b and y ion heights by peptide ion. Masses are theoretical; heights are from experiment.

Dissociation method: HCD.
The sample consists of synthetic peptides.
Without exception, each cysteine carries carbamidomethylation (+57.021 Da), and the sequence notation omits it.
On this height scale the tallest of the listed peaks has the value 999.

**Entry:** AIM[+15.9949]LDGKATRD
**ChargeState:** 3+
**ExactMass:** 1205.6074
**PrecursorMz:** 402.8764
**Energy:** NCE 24
"mass/charge","relative abundance","Annotation"
"185.128","110","b2"
"324.177","200","y6^2"
"332.164","40","b3"
"381.691","60","y7^2"
"391.194","30","y3"
"438.233","160","y8^2"
"462.231","120","y4"
"511.750","999","y9^2"
"568.292","90","y10^2"
"647.347","30","y6"
"762.374","40","y7"

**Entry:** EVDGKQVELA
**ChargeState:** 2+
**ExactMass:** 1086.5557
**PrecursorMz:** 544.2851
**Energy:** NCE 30
"mass/charge","relative abundance","Annotation"
"203.139","999","y2"
"229.118","466","b2"
"329.164","144","b6^2"
"332.182","55","y3"
"378.698","55","b7^2"
"443.219","89","b8^2"
"529.262","89","b5"
"657.320","566","b6"
"687.404","33","y6"
"744.425","133","y7"
"756.389","222","b7"
"859.452","766","y8"
"885.431","699","b8"

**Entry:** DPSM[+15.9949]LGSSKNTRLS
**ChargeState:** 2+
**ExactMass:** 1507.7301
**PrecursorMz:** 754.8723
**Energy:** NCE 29
"mass/charge","relative abundance","Annotation"
"213.087","30","b2"
"300.119","40","b3"
"375.235","20","y3"
"447.154","80","b4"
"476.283","20","y4"
"531.799","20","y10^2"
"560.238","70","b5"
"590.326","50","y5"
"605.316","100","y11^2"
"645.809","50","b12^2"
"648.832","70","y12^2"
"697.359","999","y13^2"
"702.351","50","b13^2"
"704.292","30","b7"
"718.421","40","y6"
"805.453","60","y7"
"892.485","80","y8"
"949.506","270","y9"
"1062.590","120","y10"
"1209.626","20","y11"
"1296.658","20","y12"

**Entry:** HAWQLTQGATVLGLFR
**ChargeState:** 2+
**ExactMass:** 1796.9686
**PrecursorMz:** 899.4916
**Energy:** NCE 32
"mass/charge","relative abundance","Annotation"
"175.119","150","y1"
"209.103","999","b2"
"322.187","40","y2"
"395.183","260","b3"
"435.271","10","y3"
"492.293","110","y4"
"523.241","230","b4"
"605.377","80","y5"
"636.325","140","b5"
"704.445","40","y6"
"737.373","50","b6"
"805.493","90","y7"
"865.432","50","b7"
"876.530","80","y8"
"922.453","20","b8"
"933.552","390","y9"
"993.490","30","b9"
"1061.610","260","y10"
"1094.538","20","b10"
"1162.658","629","y11"
"1193.606","30","b11"
"1275.742","480","y12"
"1306.690","20","b12"
"1363.712","10","b13"
"1403.801","460","y13"
"1589.880","719","y14"
"1660.917","180","y15"

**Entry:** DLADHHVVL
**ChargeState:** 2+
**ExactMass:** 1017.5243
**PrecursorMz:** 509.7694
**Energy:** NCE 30
"mass/charge","relative abundance","Annotation"
"132.102","360","y1"
"229.118","509","b2"
"231.170","549","y2"
"300.155","70","b3"
"345.154","250","b6^2"
"394.688","999","b7^2"
"395.714","180","y7^2"
"444.222","639","b8^2"
"452.256","110","y8^2"
"467.298","90","y4"
"552.241","100","b5"
"604.357","120","y5"
"689.300","999","b6"
"719.383","120","y6"
"788.369","769","b7"
"790.421","400","y7"
"887.437","130","b8"

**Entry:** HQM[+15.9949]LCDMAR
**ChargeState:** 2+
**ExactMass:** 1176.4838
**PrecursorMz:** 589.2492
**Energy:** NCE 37
"mass/charge","relative abundance","Annotation"
"175.119","548","y1"
"246.156","118","y2"
"266.125","823","b2"
"377.197","999","y3"
"383.173","39","y6^2"
"413.160","59","b3"
"492.223","255","y4"
"526.244","59","b4"
"652.254","509","y5"
"765.338","685","y6"
"801.302","137","b6"
"912.374","215","y7"
"1040.432","137","y8"

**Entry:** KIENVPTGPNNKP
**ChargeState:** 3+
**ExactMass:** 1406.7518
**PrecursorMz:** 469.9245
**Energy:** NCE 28
"mass/charge","relative abundance","Annotation"
"116.071","679","y1"
"242.186","60","b2"
"243.140","80","b4^2"
"244.166","30","y2"
"285.156","200","y5^2"
"313.666","150","y6^2"
"358.208","30","y3"
"364.190","20","y7^2"
"371.229","60","b3"
"391.724","30","b7^2"
"412.717","440","y8^2"
"472.251","80","y4"
"485.272","380","b4"
"569.304","230","y5"
"584.340","999","b5"
"626.326","300","y6"
"727.373","250","y7"
"782.441","40","b7"
"824.426","240","y8"
"839.462","40","b8"

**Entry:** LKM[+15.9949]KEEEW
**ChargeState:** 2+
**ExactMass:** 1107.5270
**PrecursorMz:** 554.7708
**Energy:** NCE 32
"mass/charge","relative abundance","Annotation"
"205.097","999","y1"
"242.186","370","b2"
"334.140","50","y2"
"388.205","40","b6^2"
"389.222","140","b3"
"452.726","330","b7^2"
"498.229","799","y7^2"
"517.317","80","b4"
"646.359","120","b5"
"720.320","320","y5"
"775.402","200","b6"
"867.355","809","y6"
"904.444","490","b7"
"995.450","170","y7"

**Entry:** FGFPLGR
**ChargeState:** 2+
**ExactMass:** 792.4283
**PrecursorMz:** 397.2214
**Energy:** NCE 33
"mass/charge","relative abundance","Annotation"
"175.119","170","y1"
"205.097","210","b2"
"221.642","200","y4^2"
"232.140","90","y2"
"345.224","180","y3"
"442.277","999","y4"
"589.346","160","y5"
"646.367","400","y6"

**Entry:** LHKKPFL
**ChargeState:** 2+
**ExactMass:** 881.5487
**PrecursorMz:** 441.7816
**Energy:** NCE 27
"mass/charge","relative abundance","Annotation"
"132.102","30","y1"
"251.150","420","b2"
"279.170","40","y2"
"376.223","400","y3"
"379.245","20","b3"
"385.240","999","y6^2"
"504.318","110","y4"
"507.340","30","b4"
"632.413","410","y5"
"751.461","30","b6"
"769.472","80","y6"

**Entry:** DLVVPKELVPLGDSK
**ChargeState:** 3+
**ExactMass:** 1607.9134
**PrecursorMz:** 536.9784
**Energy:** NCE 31
"mass/charge","relative abundance","Annotation"
"147.113","20","y1"
"229.118","290","b2"
"234.145","270","y2"
"308.669","480","y6^2"
"328.187","210","b3"
"349.172","20","y3"
"391.226","10","b7^2"
"406.193","180","y4"
"427.255","40","b4"
"519.277","160","y5"
"543.314","50","y10^2"
"591.840","400","y11^2"
"616.330","999","y6"
"641.374","120","y12^2"
"690.909","80","y13^2"
"715.398","50","y7"
"781.445","150","b7"
"828.483","30","y8"
"894.529","330","b8"
"957.525","70","y9"
"993.598","50","b9"
"1085.620","20","y10"
"1182.673","40","y11"

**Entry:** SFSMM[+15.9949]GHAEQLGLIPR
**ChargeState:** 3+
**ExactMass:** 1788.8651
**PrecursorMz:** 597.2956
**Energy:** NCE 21
"mass/charge","relative abundance","Annotation"
"235.108","180","b2"
"272.172","40","y2"
"322.140","40","b3"
"334.726","30","y6^2"
"385.256","50","y3"
"497.691","20","b9^2"
"498.340","50","y4"
"555.361","240","y5"
"561.721","100","b10^2"
"595.836","50","y11^2"
"618.263","90","b11^2"
"646.774","50","b12^2"
"668.445","60","y6"
"669.353","50","y12^2"
"703.316","30","b13^2"
"734.874","120","y13^2"
"759.858","10","b14^2"
"778.390","999","y14^2"
"796.504","20","y7"
"851.924","10","y15^2"
"994.376","20","b9"
"1122.434","30","b10"

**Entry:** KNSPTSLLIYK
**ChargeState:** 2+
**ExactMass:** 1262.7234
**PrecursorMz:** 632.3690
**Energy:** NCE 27
"mass/charge","relative abundance","Annotation"
"147.113","236","y1"
"243.145","213","b2"
"310.176","684","y2"
"330.177","202","b3"
"364.701","22","b7^2"
"421.243","67","b8^2"
"423.260","168","y3"
"467.784","90","y8^2"
"477.785","56","b9^2"
"511.300","34","y9^2"
"528.278","11","b5"
"536.344","90","y4"
"559.316","56","b10^2"
"649.428","34","y5"
"728.394","90","b7"
"736.460","45","y6"
"837.508","56","y7"
"841.478","281","b8"
"934.561","662","y8"
"954.562","550","b9"
"1021.593","729","y9"
"1117.625","202","b10"
"1135.636","999","y10"

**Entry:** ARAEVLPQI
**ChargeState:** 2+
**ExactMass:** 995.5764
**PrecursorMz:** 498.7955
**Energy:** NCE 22
"mass/charge","relative abundance","Annotation"
"132.102","80","y1"
"260.160","20","y2"
"320.692","30","b6^2"
"357.213","480","y3"
"369.219","80","b7^2"
"428.225","20","b4"
"433.248","100","b8^2"
"470.297","40","y4"
"527.294","90","b5"
"640.378","999","b6"
"737.430","10","b7"
"865.489","150","b8"